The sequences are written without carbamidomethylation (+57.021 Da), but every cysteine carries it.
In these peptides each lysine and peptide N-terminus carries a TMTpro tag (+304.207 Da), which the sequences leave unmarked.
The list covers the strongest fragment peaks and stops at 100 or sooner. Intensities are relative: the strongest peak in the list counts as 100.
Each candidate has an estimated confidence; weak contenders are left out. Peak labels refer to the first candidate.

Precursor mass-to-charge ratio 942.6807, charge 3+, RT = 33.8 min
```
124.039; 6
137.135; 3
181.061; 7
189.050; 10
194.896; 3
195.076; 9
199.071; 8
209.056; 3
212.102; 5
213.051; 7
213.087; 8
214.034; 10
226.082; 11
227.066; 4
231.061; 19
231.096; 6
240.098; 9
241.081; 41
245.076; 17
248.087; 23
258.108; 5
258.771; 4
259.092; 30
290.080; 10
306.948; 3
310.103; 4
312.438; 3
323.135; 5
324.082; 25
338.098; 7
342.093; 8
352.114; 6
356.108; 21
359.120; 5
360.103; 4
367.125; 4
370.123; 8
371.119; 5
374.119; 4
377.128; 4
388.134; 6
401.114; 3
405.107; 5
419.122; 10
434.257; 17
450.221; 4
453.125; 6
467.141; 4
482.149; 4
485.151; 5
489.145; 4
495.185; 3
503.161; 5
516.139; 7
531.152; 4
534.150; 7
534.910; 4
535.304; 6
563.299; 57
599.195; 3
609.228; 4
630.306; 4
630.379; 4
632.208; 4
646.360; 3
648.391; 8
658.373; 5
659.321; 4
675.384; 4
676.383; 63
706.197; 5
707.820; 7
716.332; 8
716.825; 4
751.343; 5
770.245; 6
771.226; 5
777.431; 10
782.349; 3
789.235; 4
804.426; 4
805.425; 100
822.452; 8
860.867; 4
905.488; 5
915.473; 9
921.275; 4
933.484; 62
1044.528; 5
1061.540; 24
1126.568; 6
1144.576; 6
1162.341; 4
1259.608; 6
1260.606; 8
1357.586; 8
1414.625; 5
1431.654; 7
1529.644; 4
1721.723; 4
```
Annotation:
248.087	y(2) +ND
377.128	y(3) +E
434.257	b(1) +E
563.299	b(2) +E
676.383	b(3) +L
805.425	b(4) +E
933.484	b(5) +Q
1061.540	b(6) +Q
1357.586	b(8) +T[Phospho]D
1529.644	b(10) +GD
231.061	y(2)-NH3
359.120	y(3)-H2O
360.103	y(3)-NH3
489.145	y(4)-NH3
658.373	b(3)-H2O
915.473	b(5)-H2O
1044.528	b(6)-NH3
1144.576	b(7)-H3PO4
1259.608	b(8)-H3PO4
1431.654	b(10)-H3PO4
535.304	a(2)
648.391	a(3)
777.431	a(4)
905.488	a(5)
227.066	internal-ED-H2O
231.096	internal-EE-CO
240.098	internal-EQ-H2O
241.081	internal-EE-H2O
245.076	internal-ED
258.108	internal-EQ
259.092	internal-EE
290.080	internal-CE
356.108	internal-EED-H2O
370.123	internal-EEE-H2O
374.119	internal-EED
388.134	internal-EEE
401.114	internal-CEE-H2O
405.107	internal-DCE
419.122	internal-CEE
503.161	internal-EEDE
534.150	internal-DCEE
1260.606	b(8)-H3PO4 M+1
Likeliest peptide: EELEQQT[Phospho]DGDCEEDEEEEND (99%)
Calculated monoisotopic mass: 2825.0191 Da | Precursor error: +0.4 ppm | Matched intensity: 67% | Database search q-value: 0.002 | Source protein: Translocation protein SEC62 (SEC62, Q99442)

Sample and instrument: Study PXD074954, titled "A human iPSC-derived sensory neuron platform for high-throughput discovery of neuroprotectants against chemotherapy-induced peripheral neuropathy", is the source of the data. The material is from Homo sapiens. Sample details: run type: fraction series; extract: Fe-NTA phosphopeptide enrichment; fraction: 6. The proteins had been digested by trypsin. Note that the data were acquired on Orbitrap Ascend with HCD fragmentation.